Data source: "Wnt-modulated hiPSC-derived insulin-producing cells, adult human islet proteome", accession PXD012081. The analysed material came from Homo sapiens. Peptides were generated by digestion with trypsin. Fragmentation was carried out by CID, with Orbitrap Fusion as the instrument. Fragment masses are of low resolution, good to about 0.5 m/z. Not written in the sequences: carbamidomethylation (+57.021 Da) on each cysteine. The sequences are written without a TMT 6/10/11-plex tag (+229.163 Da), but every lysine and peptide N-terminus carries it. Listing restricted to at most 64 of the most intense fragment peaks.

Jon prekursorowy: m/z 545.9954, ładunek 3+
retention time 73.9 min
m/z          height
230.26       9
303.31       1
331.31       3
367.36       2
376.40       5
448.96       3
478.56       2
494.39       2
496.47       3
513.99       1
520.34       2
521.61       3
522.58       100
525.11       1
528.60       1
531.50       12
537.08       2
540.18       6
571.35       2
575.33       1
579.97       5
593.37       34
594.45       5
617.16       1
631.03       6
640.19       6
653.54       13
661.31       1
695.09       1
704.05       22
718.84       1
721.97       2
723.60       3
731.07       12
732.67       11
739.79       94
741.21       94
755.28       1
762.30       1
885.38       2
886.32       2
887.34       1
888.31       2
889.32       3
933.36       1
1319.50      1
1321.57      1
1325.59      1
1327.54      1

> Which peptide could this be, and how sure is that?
{"TFDFYKK": 0.99}

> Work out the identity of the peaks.
376.40 y1 | 367.36 y2++ | 448.96 y3++ | 522.58 y4++ | 579.97 y5++ | 653.54 y6++ | 331.31 b1 | 593.37 b3 | 631.03 b6++ | 540.18 parent-H2O+++ | 594.45 b3 13C

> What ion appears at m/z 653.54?
Ion: y6++. m/z: 653.54. Corresponds to the last 6 residues (FDFYKK), charge 2+.

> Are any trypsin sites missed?
1; cleavage was missed after K6.